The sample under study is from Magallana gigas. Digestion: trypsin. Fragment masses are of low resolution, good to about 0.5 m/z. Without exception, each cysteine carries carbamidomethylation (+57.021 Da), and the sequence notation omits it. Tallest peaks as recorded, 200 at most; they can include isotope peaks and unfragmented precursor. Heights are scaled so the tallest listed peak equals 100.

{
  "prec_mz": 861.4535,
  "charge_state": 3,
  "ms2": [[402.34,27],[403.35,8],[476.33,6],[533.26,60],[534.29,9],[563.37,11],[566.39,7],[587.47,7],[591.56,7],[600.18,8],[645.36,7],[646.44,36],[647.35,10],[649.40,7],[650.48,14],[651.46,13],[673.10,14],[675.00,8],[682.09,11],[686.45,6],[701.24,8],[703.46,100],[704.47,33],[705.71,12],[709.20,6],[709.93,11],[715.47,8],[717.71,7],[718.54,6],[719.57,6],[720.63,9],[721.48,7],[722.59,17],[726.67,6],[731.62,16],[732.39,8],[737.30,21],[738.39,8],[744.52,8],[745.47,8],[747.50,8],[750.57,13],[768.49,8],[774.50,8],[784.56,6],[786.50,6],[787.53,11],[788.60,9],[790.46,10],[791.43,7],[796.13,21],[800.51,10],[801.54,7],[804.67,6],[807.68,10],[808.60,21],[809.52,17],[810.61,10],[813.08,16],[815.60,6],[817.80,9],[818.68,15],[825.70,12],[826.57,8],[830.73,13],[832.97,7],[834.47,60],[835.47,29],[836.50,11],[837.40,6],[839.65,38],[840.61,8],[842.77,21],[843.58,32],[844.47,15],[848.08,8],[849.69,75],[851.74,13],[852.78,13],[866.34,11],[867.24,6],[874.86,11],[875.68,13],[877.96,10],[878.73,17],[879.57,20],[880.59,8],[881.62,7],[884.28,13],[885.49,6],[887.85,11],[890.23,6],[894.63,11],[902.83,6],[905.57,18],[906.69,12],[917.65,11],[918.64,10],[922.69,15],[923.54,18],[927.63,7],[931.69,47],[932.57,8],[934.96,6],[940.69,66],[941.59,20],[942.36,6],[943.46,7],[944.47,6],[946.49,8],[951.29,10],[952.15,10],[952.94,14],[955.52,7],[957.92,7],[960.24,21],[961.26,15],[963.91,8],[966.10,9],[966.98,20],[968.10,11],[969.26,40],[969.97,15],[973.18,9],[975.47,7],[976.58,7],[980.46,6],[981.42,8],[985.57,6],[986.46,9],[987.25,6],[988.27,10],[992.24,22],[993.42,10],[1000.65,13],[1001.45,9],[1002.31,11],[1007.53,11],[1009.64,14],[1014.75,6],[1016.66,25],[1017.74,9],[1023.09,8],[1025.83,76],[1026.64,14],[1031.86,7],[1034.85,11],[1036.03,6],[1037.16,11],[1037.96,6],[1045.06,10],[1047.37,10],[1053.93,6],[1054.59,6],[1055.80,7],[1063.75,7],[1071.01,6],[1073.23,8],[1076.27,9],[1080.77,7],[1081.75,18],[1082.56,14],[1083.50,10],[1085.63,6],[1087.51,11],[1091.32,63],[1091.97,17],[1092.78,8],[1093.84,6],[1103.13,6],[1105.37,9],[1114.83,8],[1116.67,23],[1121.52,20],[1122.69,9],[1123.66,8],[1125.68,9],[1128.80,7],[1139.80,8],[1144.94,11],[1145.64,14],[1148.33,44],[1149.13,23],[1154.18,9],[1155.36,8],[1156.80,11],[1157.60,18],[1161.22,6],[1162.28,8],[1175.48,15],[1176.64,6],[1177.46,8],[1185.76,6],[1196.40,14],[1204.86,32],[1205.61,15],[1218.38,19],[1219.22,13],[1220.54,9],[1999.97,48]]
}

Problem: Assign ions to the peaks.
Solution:
* 402.34 = y3
* 533.26 = y4
* 646.44 = y5
* 703.46 = y6
* 834.47 = y7
* 905.57 = y8
* 1121.52 = y10
* 985.57 = b8
* 682.09 = b11^2
* 731.62 = b12^2
* 796.13 = b13^2
* 839.65 = b14^2
* 940.69 = b16^2
* 969.26 = b17^2
* 1025.83 = b18^2
* 1091.32 = b19^2
* 1148.33 = b20^2
* 1204.86 = b21^2
* 686.45 = y6-NH3
* 975.47 = y9-NH3
* 673.10 = b11-H2O^2
* 722.59 = b12-H2O^2
* 931.69 = b16-H2O^2
* 403.35 = y3+i
* 534.29 = y4+i
* 647.35 = y5+i
* 704.47 = y6+i
* 835.47 = y7+i
* 906.69 = y8+i
* 1122.69 = y10+i

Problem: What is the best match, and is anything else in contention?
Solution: QLETRPFLITYVESAMGLMNLR - 99%

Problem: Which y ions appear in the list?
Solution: y3, y4, y5, y6, y7, y8 and y10.

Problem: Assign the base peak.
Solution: m/z 703.46 represents y6, namely the last 6 residues (GLMNLR), charge 1+.